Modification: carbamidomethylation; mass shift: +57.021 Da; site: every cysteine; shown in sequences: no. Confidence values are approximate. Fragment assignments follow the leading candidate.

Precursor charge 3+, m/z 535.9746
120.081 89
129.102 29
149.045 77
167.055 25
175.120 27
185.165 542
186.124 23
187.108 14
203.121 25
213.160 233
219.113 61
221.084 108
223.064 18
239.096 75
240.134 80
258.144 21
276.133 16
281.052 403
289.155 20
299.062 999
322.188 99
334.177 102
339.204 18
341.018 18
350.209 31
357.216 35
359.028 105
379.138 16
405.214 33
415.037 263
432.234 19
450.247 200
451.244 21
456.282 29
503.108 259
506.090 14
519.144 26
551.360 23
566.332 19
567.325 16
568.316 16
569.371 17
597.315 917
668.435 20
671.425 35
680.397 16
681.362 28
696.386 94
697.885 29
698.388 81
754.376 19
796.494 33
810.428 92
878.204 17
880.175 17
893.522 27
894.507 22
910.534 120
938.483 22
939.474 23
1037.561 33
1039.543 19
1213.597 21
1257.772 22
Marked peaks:
m/z 175.120: y_1
m/z 322.188: y_2
m/z 450.247: y_3
m/z 597.315: y_4
m/z 696.386: y_5
m/z 810.428: y_6
m/z 938.483: y_7
m/z 1037.561: y_8
m/z 213.160: b_2
m/z 569.371: b_5
m/z 668.435: b_6
m/z 796.494: b_7
m/z 910.534: b_8
m/z 432.234: y_3-H2O
m/z 551.360: b_5-H2O
m/z 185.165: a_2
m/z 240.134: int(EK-H2O)
m/z 258.144: int(EK)
m/z 276.133: int(FQ)
m/z 339.204: int(VEK-H2O)
m/z 357.216: int(VEK)
m/z 456.282: int(VEKV)
m/z 120.081: imm. F
Proposed sequence: LVEKVVQNVFQFR
Posterior probability: 99%
Other contenders: none in contention
PTMs: none | Calculated mass: 1604.9039 Da | Mass error: -1.2 ppm | Intensity explained: 47% | From protein: Dimethyladenosine transferase 1, mitochondrial (TFB1M, Q8WVM0) | Protein positions: 244-256 | Species: Homo sapiens | Observed mass: 1604.902 Da

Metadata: Sample organism: Homo sapiens. Proteins were subjected to digestion with trypsin. Fragment ions were generated by HCD.